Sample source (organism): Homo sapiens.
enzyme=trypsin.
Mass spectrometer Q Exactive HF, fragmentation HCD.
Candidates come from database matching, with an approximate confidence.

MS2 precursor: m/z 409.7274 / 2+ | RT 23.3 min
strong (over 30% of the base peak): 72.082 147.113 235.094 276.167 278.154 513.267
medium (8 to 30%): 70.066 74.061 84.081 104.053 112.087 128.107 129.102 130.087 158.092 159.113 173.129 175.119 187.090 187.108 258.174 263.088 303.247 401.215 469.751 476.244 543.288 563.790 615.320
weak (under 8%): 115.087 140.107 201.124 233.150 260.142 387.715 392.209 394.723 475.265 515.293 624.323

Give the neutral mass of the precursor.
By the relation M = (m/z − 1.00728) × 2, M is 817.440 Da.

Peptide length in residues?
Residue count: 7.

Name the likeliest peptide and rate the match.
SVRAETR, probability 95%

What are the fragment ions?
{"immonium V": 72.082, "immonium T": 74.061, "immonium R-NH3": 112.087, "y1-NH3": 158.092, "a2": 159.113, "y1": 175.119, "b2": 187.108, "y2": 276.167, "p-NH3++": 401.215, "y4": 476.244, "a5": 515.293, "b5": 543.288, "y5-NH3": 615.320}

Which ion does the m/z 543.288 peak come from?
The ion b5 gives the peak at m/z 543.288; it corresponds to the first 5 residues (SVRAE), charge 1+.

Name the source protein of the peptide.
B-cell CLL/lymphoma 7 protein family member A (BCL7A, Q4VC05), residues 5 to 11; number of other genes with the same peptide: 1.

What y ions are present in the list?
y1, y2 and y4.